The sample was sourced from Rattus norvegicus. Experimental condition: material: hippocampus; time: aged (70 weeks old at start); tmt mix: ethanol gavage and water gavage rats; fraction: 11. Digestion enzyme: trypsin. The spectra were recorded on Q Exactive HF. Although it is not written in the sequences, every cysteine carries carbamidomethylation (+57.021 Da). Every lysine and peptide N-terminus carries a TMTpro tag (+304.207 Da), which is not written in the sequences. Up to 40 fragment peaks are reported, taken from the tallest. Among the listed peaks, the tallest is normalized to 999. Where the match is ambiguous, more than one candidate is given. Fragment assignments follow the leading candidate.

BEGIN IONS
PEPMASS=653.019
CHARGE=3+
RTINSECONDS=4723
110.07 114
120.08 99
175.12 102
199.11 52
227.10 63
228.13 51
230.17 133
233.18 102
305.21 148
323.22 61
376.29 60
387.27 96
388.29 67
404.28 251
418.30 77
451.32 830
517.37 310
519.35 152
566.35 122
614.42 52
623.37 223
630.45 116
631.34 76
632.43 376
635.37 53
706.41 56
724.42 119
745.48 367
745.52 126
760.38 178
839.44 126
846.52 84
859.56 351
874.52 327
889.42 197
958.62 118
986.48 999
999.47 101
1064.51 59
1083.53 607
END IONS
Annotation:
175.12,y1
199.11,internal EP-CO
227.10,internal EP
305.21,intact tag
376.29,a1
387.27,y3
404.28,b1
517.37,b2
630.45,b3
631.34,y5
745.48,b4
760.38,y6
846.52,a5
874.52,b5
889.42,y7
986.48,y8
1083.53,y9
Peptide candidates: {"VLLDEPPEEEDVLR": "99%"}
Modifications: only the fixed ones
Elemental formula: C80[13C]7H142N18[15N]2O30
Intensity explained: 53%
Cleavages seen: 11 of 13
Protein match: Testis development-related protein (Tdrp, Q498E2)
Taxon: Rattus norvegicus
Order not fixed by the main ion series: E10-D11, V12-L13